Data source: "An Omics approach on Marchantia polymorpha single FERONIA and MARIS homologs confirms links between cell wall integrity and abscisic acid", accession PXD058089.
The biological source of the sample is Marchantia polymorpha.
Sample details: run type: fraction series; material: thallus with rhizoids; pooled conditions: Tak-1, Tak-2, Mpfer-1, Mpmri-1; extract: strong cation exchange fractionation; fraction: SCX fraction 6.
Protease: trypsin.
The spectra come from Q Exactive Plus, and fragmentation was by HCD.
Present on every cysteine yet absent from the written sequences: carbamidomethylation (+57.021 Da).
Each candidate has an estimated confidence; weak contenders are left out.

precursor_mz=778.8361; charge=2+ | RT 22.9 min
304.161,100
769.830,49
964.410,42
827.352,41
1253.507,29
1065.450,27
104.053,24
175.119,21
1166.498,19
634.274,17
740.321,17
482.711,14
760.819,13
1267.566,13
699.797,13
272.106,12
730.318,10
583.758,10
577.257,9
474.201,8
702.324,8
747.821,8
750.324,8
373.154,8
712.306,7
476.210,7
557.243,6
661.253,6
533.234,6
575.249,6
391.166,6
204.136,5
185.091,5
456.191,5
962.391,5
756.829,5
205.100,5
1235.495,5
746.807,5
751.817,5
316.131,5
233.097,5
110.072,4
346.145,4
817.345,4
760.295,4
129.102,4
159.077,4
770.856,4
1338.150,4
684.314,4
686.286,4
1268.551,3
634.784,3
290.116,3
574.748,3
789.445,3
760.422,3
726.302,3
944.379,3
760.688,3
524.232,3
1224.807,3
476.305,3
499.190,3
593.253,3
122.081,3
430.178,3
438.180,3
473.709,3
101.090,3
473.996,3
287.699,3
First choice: GTMTTTHSYTGDQ[Deamidated]R
Confidence: 0.99
Mods: deamidation on Q13
Molecular formula: C62H97N19O26S
Monoisotopic mass: 1555.6573 Da
Precursor mass error: +0.2 ppm
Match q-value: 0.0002
Precursor neutral mass: 1555.658 Da
Assignments:
y2 304.161
parent-18^2 769.830
y8 964.410
y7 827.352
b12 1253.507
y9 1065.450
imm M 104.053
y1 175.119
y10 1166.498
y11^2 634.274
y6 740.321
y8^2 482.711
y11 1267.566
y12^2 699.797
b3-18 272.106
b7 730.318
y10^2 583.758
y5 577.257
b5-18 474.201
a7 702.324
y13^2 750.324
b4-18 373.154
b7-18 712.306
y4 476.210
y9^2 533.234
b6-18 575.249
b4 391.166
b9-18 962.391
int(TM-28) 205.100
b12-18 1235.495
int(TM) 233.097
imm H 110.072
b8 817.345
b2 159.077
b3 290.116
y10-18^2 574.748
y9-18^2 524.232
b6 593.253
y8-18^2 473.709